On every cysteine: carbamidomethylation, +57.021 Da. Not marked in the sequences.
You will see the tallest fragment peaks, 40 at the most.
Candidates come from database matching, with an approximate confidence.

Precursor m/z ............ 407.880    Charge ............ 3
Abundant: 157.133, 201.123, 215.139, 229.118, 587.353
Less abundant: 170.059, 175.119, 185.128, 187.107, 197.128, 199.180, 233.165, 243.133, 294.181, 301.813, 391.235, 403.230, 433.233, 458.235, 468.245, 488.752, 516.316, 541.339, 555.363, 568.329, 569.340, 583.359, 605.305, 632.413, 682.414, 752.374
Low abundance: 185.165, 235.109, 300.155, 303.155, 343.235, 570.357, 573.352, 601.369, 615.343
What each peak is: 468.245 y4; 605.305 y5; 303.155 y5++; 752.374 y6; 433.233 y7++; 488.752 y8-H2O++
Match: GGIELFHGTYK (fairly confident)
Monoisotopic mass: 1220.6190 Da
Cleavages seen: 4 of 10
Source protein: Adenosylmethionine-8-amino-7-oxononanoate aminotransferase (bioA, O66557)
Residues: 162-172
Species: Aquifex aeolicus
Observed mass: 1220.618 Da
Order not fixed by the main ion series: G1-E4, G8-K11

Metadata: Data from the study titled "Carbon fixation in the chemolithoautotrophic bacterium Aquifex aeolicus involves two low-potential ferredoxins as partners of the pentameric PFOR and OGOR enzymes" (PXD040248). Sample origin: Aquifex aeolicus. Sample conditions: strain: VF5; material: cells; medium: SME mineral medium with thiosulfate under H2/CO2; time: late exponential phase; extract: total protein extract (5% SDS), S-Trap digestion. Peptides were produced with trypsin as the protease. MS instrument: Q Exactive | fragmentation: HCD.